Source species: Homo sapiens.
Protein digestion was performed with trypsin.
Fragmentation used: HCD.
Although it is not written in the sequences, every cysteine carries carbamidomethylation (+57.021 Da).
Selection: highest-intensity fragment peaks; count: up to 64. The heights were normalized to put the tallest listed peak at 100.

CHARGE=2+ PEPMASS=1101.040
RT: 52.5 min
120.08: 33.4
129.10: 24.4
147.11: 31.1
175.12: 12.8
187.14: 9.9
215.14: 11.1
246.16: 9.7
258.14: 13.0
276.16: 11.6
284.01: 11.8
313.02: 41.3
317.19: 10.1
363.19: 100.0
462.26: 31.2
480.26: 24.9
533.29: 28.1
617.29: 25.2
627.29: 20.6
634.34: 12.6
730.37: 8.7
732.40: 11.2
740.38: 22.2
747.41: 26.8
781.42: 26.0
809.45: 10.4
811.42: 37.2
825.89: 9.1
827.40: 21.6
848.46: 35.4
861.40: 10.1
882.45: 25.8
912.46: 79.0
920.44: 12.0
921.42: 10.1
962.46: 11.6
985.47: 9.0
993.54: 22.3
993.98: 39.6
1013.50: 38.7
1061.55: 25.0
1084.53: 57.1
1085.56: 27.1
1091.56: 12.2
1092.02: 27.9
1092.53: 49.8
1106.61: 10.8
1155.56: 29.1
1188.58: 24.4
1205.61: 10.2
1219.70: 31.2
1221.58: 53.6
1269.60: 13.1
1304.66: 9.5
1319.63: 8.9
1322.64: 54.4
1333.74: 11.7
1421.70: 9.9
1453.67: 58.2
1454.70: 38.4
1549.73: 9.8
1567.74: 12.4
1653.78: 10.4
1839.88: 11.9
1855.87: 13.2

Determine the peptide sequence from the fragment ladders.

Precursor (2+) at m/z 1101.040: neutral mass 2200.065 Da.

Starting from water plus a proton (19.018), the y series reads from the C-terminus:
y1 147.11: +128.09 = K
y2 276.16: +129.05 = E
y3 363.19: +87.03 = S
y4 462.26: +99.07 = V
y5 533.29: +71.03 = A
y6 634.34: +101.05 = T
y7 781.42: +147.08 = F
y8 882.45: +101.03 = T
y9 1013.50: +131.05 = M
y10 1084.53: +71.03 = A
y11 1221.58: +137.05 = H
y12 1322.64: +101.06 = T
y13 1453.67: +131.03 = M
y15 1653.78: +200.11 = tentatively L/I + S, or T + V, order unknown
From: last y ion; to: whole peptide (MH+); difference: 547.29 = residues left unassigned

b fragments, read from the N-terminus, starting with one proton (1.007):
b2 215.14: +214.13 = tentatively L/I + T, order unknown
b ion 1188.58: +973.44 = residues left unassigned
b ion 1319.63: +131.05 = M
b ion 1567.74: +248.11 = tentatively F + T, order unknown

Across the two ladders, b 215.14 to the complement of y 1653.78: 333.16 = tentatively F + W, order unknown

These steps get as far as [214.13 Da][333.16 Da][200.11 Da]MTHAMTFTAVSEK, leaving the gaps open.

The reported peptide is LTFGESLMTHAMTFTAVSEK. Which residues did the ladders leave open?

214.13 Da is LT, whose residues add up to 214.132.
333.16 Da is FGE, whose residues add up to 333.132.
200.11 Da is SL, whose residues add up to 200.116.
Total: 2200.054 Da calculated, 2200.065 Da from the precursor.

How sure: almost certain
Peak assignments: 363.19 (y3); 1453.67 (y13); 1084.53 (y10); 1322.64 (y12); 1221.58 (y11); 1092.53 (precursor-NH3^2); 993.98 (y18^2); 1013.50 (y9); 120.08 (immonium F); 462.26 (y4); 147.11 (y1); 533.29 (y5); 1092.02 (precursor-H2O^2); 781.42 (y7); 882.45 (y8); 617.29 (b6-H2O); 129.10 (y1-H2O); 1188.58 (b11); 827.40 (y15^2); 258.14 (y2-H2O); 634.34 (y6); 1567.74 (b14); 920.44 (y17^2); 1839.88 (y17); 962.46 (b9-H2O); 276.16 (y2); 215.14 (b2); 1653.78 (y15); 861.40 (b8-H2O); 187.14 (a2); 1549.73 (b14-H2O); 825.89 (b15-H2O^2); 985.47 (y18-NH3^2); 1319.63 (b12); 730.37 (b7-H2O)